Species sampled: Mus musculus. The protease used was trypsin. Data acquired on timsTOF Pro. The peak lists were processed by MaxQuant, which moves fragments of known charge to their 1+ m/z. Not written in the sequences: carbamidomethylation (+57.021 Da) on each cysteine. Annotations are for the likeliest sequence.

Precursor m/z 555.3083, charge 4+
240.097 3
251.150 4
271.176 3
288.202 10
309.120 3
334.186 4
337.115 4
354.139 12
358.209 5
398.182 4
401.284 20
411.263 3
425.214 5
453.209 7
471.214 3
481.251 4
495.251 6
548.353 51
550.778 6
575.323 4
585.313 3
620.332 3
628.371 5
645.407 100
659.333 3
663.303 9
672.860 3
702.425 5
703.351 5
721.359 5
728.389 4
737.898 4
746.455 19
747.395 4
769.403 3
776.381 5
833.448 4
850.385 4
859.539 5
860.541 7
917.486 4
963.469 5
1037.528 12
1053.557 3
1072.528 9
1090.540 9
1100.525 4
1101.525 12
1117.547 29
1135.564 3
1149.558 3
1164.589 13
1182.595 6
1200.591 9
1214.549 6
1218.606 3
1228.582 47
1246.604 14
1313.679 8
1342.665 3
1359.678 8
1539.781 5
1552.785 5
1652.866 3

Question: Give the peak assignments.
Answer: 288.202 [y(2)]; 401.284 [y(3)]; 548.353 [y(4)]; 645.407 [y(5)]; 746.455 [y(6)]; 859.539 [y(7)]; 471.214 [b(4)]; 721.359 [b(6)]; 1246.604 [b(10)]; 1359.678 [b(11)]; 271.176 [y(2)-NH3]; 240.097 [b(2)-H2O]; 354.139 [b(3)-H2O]; 453.209 [b(4)-H2O]; 703.351 [b(6)-H2O]; 850.385 [b(7)-H2O]; 917.486 [b(8)-CH4SO]; 963.469 [b(8)-H2O]; 1100.525 [b(9)-H2O]; 1182.595 [b(10)-CH4SO]; 1228.582 [b(10)-H2O]; 1342.665 [b(11)-NH3]; 1652.866 [b(14)-H2O]; 1218.606 [a(10)]; 251.150 [internal LH]; 358.209 [internal PFL]; 398.182 [internal LHM(ox)]

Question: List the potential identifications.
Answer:
1. EQNVLHM(ox)LHQILTPFLLR	99%

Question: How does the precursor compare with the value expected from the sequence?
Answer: theoretical_mz=555.3096; error=-2.3 ppm.